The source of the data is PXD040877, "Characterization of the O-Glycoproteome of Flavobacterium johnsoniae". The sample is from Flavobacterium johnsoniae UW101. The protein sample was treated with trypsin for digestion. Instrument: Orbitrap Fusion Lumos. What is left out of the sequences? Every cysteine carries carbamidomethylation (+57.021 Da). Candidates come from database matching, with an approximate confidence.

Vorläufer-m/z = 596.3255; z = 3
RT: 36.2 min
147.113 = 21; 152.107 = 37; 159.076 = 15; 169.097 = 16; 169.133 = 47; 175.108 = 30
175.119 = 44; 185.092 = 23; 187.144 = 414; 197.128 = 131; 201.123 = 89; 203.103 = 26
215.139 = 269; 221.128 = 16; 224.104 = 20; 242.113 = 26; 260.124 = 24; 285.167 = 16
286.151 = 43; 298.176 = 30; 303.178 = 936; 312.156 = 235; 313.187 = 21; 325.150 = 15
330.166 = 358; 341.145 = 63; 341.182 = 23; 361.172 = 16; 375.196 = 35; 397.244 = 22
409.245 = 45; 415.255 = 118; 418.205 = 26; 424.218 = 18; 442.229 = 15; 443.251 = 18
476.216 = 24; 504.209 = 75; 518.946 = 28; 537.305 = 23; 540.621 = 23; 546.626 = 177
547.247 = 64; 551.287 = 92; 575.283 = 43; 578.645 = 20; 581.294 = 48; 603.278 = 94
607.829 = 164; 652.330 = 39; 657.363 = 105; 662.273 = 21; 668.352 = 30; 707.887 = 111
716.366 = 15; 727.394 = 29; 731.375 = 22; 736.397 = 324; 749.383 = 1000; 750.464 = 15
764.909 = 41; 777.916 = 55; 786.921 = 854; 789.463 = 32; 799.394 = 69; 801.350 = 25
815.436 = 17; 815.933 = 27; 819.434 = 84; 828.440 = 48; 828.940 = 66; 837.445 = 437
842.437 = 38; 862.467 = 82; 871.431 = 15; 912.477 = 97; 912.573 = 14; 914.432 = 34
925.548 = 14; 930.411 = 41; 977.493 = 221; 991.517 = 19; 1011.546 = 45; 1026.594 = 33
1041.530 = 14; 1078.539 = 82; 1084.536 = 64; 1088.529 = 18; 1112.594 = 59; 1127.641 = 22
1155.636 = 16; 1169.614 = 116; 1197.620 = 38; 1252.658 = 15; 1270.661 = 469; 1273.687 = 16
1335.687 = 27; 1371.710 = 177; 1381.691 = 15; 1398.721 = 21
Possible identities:
1. ITTGTVLGIIRN(deam)EDQR - 99%
Modifications: deamidation on N12
Precursor mass error: -2.1 ppm
Species: Flavobacterium johnsoniae
Measured neutral mass: 1785.955 Da
Fragment annotation: 159.076 is int(TG), 175.108 is int(TT-CO), 175.119 is y1, 185.092 is int(TT-H2O), 187.144 is a2, 197.128 is b2-H2O, 201.123 is int(TV), 203.103 is int(TT), 215.139 is b2, 242.113 is int(TTG-H2O), 260.124 is int(TTG), 285.167 is y2-H2O, 286.151 is y2-NH3, 298.176 is b3-H2O, 303.178 is y2, 361.172 is int(TTGT), 418.205 is y3, 547.247 is y4, 551.287 is y9(2+), 607.829 is y10(2+), 657.363 is y11(2+), 662.273 is y5, 707.887 is y12(2+), 727.394 is y13-H2O(2+), 736.397 is y13(2+), 777.916 is y14-H2O(2+), 786.921 is y14(2+), 801.350 is y6-NH3, 828.440 is y15-H2O(2+), 828.940 is y15-H2O(2+) 13C, 837.445 is y15(2+), 914.432 is y7-NH3, 1084.536 is y9-NH3, 1197.620 is y10-NH3